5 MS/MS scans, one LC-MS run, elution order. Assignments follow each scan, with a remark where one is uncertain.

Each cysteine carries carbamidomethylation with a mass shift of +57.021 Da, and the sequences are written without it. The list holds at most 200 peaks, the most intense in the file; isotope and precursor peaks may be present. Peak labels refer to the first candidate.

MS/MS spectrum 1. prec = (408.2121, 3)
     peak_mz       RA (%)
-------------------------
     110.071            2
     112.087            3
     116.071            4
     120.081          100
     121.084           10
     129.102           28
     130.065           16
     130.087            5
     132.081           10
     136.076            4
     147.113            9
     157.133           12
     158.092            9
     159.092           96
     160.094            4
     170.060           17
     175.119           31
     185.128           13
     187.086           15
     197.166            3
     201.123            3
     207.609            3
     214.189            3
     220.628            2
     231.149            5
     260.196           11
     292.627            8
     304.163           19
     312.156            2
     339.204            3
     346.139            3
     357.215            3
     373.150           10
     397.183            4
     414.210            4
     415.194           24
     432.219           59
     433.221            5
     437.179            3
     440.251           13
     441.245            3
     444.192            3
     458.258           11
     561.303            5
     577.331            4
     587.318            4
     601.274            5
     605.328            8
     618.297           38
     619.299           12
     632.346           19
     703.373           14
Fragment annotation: no ion series assigned
Top hit: no peptide assigned

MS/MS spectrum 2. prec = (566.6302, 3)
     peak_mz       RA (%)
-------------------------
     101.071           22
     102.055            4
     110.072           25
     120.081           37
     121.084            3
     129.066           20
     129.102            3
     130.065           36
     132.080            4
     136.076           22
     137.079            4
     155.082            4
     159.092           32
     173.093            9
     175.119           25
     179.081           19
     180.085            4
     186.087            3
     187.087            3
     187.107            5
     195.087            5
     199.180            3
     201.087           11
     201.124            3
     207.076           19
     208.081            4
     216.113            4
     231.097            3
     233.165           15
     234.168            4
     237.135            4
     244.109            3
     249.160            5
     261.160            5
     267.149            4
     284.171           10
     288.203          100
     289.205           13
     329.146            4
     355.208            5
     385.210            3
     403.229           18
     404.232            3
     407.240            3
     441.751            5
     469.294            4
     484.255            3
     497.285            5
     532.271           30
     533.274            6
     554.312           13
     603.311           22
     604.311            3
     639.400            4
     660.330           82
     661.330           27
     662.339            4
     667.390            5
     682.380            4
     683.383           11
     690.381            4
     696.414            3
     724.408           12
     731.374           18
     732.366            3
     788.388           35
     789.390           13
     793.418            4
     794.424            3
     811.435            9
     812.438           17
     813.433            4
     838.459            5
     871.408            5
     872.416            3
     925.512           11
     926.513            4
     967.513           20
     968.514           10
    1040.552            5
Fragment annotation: no ion series assigned
Top hit: no peptide assigned

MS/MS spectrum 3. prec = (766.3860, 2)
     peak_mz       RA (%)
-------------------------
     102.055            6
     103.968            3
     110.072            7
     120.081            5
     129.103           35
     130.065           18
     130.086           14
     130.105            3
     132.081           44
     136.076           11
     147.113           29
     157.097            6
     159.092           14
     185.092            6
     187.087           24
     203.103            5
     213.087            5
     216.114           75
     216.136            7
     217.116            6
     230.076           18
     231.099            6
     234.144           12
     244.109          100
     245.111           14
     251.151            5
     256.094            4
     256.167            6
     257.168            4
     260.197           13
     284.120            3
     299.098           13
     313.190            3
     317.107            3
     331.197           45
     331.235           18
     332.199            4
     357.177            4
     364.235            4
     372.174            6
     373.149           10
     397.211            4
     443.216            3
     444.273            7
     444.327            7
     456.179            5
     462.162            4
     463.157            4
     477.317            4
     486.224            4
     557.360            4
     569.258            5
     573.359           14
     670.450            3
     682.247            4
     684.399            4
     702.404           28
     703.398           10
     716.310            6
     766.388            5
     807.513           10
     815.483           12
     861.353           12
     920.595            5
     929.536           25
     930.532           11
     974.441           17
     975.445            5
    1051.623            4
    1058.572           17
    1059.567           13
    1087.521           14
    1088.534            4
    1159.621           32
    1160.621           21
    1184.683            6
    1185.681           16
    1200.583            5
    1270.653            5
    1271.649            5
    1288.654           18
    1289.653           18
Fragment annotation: no ion series assigned
Top hit: no reliable match

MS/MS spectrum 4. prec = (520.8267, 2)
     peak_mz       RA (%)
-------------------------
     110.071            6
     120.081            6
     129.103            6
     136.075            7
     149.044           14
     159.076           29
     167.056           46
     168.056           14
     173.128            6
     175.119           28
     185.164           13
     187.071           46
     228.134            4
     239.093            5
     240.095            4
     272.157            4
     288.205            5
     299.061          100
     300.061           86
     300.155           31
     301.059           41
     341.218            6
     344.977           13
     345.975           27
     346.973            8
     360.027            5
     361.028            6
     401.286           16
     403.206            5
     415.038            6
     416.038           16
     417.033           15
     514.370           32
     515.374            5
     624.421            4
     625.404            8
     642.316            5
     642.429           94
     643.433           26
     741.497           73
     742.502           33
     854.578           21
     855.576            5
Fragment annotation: no ion series assigned
Top hit: unidentified

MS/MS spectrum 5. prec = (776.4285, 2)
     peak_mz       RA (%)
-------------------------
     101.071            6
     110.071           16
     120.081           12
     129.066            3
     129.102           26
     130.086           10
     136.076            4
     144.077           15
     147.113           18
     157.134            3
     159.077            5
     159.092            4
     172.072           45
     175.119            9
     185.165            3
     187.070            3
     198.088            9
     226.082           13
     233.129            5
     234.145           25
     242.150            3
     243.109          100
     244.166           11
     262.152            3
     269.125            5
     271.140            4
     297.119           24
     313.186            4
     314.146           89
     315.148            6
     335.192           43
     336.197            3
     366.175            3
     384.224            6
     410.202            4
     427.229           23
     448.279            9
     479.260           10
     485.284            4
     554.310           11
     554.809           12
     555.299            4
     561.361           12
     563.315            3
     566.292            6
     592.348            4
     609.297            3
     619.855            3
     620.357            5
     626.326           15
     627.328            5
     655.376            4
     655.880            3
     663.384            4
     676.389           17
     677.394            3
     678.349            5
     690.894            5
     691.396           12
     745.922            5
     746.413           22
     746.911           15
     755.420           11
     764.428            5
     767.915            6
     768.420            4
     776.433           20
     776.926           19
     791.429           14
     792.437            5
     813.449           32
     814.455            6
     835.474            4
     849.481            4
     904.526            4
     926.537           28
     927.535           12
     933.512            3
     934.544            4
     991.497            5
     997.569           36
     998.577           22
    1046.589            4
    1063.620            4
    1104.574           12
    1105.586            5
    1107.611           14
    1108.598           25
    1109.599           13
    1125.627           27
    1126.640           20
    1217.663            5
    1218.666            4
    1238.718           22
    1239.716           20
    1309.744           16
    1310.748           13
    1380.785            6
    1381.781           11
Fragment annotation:
147.113  y1+ +K
234.145  y2+ +S
335.192  y3+ +T
448.279  y4+ +I
561.361  y5+ +L
676.389  y6+ +D
813.449  y7+ +H
926.537  y8+ +L
997.569  y9+ +A
1125.627  y10+ +Q
563.315  y10++
1238.718  y11+ +L
619.855  y11++
1309.744  y12+ +A
655.376  y12++
1380.785  y13+ +A
690.894  y13++
172.072  b1+ +(carb)-Q
243.109  b2+ +A
314.146  b3+ +A
427.229  b4+ +L
626.326  b6+ +QA
991.497  b9+ +LHD
1104.574  b10+ +L
1217.663  b11+ +I
129.102  y1-H2O+
130.086  y1-NH3+
1107.611  y10-H2O+
1108.598  y10-NH3+
554.310  y10-H2O++
554.809  y10-NH3++
226.082  b2-NH3+
297.119  b3-NH3+
410.202  b4-NH3+
609.297  b6-NH3+
144.077  a1+
767.915  prec-NH3++
776.433  prec++
242.150  int LQ
313.186  int ALQ
366.175  int LHD
384.224  int AALQ
479.260  int LHDL
101.071  imm(Q)
110.071  imm(H)
315.148  b3+ isotope
336.197  y3+ isotope
627.328  b6+ isotope
655.880  y12++ isotope
677.394  y6+ isotope
768.420  prec-NH3++ isotope
814.455  y7+ isotope
927.535  y8+ isotope
998.577  y9+ isotope
1105.586  b10+ isotope
1109.599  y10-NH3+ isotope
1126.640  y10+ isotope
1218.666  b11+ isotope
1239.716  y11+ isotope
1310.748  y12+ isotope
Top hit: (carb)-QAALQALHDLITSK
Reliability: fairly high
Other contenders: -

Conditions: Digestion enzyme: trypsin. Spectra from Q Exactive.